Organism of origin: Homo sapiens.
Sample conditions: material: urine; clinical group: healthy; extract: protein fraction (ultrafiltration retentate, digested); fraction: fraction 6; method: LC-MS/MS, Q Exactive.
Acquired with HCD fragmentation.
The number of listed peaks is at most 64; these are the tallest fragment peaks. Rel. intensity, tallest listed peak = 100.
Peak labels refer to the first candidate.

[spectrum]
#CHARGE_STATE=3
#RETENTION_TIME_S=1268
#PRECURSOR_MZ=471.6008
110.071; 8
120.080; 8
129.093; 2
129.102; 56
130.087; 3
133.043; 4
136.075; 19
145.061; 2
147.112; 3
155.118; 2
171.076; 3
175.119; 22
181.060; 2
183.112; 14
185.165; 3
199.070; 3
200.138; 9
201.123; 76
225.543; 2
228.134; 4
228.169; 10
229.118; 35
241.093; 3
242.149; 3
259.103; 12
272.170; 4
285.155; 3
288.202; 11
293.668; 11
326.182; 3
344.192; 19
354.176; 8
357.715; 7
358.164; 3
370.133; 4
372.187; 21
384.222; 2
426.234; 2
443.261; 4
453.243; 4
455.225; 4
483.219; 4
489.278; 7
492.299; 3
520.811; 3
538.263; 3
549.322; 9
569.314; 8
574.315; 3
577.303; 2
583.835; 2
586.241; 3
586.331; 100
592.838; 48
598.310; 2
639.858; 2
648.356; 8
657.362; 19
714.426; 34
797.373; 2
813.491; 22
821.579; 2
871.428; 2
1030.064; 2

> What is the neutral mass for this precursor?
Mass (neutral) 1411.781 Da, computed as (m/z − 1.00728) × 3.

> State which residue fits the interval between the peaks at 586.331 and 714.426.
Observed 128.095, residue mass 128.095, matched to lysine (K).

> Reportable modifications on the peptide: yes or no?
No, nothing to report.

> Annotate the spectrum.
175.12 (y1 +R), 288.20 (y2 +L), 489.28 (y5 +GGS), 586.33 (y6 +P), 293.67 (y6++), 714.43 (y7 +K), 357.72 (y7++), 813.49 (y8 +V), 492.30 (y10++ +GL), 520.81 (y11++ +G), 549.32 (y12++ +G), 592.84 (y13++ +S), 657.36 (y14++ +E), 229.12 (b2 +VE), 285.16 (y6-NH3++), 583.84 (y13-H2O++), 648.36 (y14-H2O++), 201.12 (a2), 145.06 (SG internal), 228.13 (GGL internal), 228.17 (VK internal), 259.10 (SGGG internal)

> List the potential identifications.
VESGGGLVKPGGSLR
Match confidence: confident, 99%

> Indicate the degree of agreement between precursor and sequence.
Calc. m/z 471.6001, error +1.6 ppm.

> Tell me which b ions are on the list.
b2.

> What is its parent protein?
Immunoglobulin heavy variable 3-11 (IGHV3-11, P01762), residues 24 to 38 (other genes whose proteins hold it: 2).

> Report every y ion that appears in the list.
y1, y2, y5, y6, y7, y8, y10, y11, y12, y13 and y14.